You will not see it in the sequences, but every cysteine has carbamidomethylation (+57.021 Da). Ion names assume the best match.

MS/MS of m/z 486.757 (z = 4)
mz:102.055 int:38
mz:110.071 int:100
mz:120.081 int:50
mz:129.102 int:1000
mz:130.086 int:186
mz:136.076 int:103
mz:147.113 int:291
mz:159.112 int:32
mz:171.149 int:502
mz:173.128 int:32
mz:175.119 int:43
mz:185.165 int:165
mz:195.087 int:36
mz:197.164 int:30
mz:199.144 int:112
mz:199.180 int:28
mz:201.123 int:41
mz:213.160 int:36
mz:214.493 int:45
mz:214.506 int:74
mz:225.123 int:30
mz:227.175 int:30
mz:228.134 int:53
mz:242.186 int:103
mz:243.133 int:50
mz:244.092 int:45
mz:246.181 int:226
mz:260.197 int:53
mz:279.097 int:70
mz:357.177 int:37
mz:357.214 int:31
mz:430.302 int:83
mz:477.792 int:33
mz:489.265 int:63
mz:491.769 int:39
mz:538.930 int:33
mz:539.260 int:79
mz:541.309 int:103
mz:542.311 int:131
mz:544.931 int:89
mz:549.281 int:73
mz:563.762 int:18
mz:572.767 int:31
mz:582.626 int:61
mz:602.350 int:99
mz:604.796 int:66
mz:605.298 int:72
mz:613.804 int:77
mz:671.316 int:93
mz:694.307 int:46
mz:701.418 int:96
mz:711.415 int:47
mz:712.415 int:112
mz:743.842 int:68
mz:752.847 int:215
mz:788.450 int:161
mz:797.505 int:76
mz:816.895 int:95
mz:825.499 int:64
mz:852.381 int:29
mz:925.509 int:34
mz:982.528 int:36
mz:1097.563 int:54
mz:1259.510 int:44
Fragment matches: 102.055 is immonium E; 110.071 is immonium H; 129.102 is y1-H2O; 130.086 is y1-NH3; 136.076 is immonium Y; 147.113 is y1; 171.149 is a2; 185.165 is int(VL-CO); 195.087 is int(GH); 199.144 is b2; 213.160 is int(VL); 228.134 is int(IN); 242.186 is int(LK); 244.092 is int(NE); 246.181 is y2; 279.097 is int(YD); 357.177 is int(INE); 357.214 is y3-H2O; 489.265 is y4; 491.769 is y9++; 544.931 is y14+++; 549.281 is y10++; 582.626 is y15+++; 602.350 is y5; 604.796 is y11-H2O++; 605.298 is y11-H2O++ M+1; 613.804 is y11++; 671.316 is y12++; 701.418 is y6; 743.842 is y13-H2O++; 752.847 is y13++; 788.450 is y7; 816.895 is y14++; 925.509 is y8; 982.528 is y9; 1097.563 is y10
Interpretation: VVLKYDEN[Deamidated]GHSVINEVK (prob. 50%) or VVIKYDEN[Deamidated]GHSVINEVK (prob. 50%)
I/L variants: identical fragment masses.

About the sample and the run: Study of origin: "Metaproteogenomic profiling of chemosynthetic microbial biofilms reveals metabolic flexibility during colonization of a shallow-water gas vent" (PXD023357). Metaproteogenomic study of filamentous chemosynthetic microbial biofilms at a shallow-water CO2/H2S gas vent, comparing a young biofilm (grown 4 days on glass slides) with an established filament community on rocks. One sample of each stage was analysed by label-free metaproteomics, with metagenomes used for protein identification. Experimental condition: organism: microbial mat metagenome (Epsilon- and Gammaproteobacteria); material: filamentous microbial biofilm; setting: shallow-water marine gas vent, about 3 m depth; extract: total protein, Laemmli buffer and urea, in-gel trypsin digest; method: label-free nanoLC-MS/MS, C18, Q Exactive HF, data-dependent acquisition. The protease here was trypsin.